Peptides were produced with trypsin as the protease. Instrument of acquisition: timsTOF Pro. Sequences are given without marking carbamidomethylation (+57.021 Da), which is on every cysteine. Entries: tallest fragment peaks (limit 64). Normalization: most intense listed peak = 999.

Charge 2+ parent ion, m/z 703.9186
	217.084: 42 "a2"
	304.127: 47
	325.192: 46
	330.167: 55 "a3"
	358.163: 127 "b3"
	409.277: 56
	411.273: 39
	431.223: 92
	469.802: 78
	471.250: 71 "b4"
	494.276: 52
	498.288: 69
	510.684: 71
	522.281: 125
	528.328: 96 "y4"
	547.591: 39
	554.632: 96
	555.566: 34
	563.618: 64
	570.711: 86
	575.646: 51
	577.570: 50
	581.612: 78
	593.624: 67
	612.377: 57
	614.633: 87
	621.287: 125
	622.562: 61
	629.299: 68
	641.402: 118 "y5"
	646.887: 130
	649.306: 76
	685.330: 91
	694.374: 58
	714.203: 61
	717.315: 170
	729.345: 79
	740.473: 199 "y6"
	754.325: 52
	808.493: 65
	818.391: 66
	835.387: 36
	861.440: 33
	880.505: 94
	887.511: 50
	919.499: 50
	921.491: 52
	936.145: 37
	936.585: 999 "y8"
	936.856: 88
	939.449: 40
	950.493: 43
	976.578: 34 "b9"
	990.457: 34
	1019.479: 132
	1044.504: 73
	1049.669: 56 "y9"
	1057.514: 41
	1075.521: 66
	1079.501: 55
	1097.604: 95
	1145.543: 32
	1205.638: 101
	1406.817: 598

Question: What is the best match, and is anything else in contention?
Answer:
#1 DEIIPVVIPQRK [very high]